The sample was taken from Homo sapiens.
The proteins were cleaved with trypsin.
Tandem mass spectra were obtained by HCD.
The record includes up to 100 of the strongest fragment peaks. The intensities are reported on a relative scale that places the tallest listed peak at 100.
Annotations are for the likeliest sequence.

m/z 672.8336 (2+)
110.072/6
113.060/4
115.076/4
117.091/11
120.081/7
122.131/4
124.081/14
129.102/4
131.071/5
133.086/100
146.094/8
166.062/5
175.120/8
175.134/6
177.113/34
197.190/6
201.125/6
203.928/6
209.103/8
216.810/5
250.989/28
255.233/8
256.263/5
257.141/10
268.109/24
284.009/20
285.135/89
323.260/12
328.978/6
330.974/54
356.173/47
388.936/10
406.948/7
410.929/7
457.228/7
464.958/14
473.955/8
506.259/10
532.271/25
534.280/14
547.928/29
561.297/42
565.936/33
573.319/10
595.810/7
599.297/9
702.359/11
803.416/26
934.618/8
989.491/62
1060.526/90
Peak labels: 110.072: imm(H), 120.081: imm(F), 175.120: y1, 257.141: a2, 285.135: b2, 356.173: b3, 457.228: y4-NH3, 573.319: y5, 599.297: y10++, 702.359: y6, 803.416: y7, 989.491: y8, 1060.526: y9
Possible identities:
1. FHAWTEVPAMR (prob. 0.99)
Monoisotopic mass: 1343.6445 Da
Error: +6.1 ppm
Matched intensity: 39%
Cleavages seen: 7 of 10
Organism: Homo sapiens
Observed mass: 1343.653 Da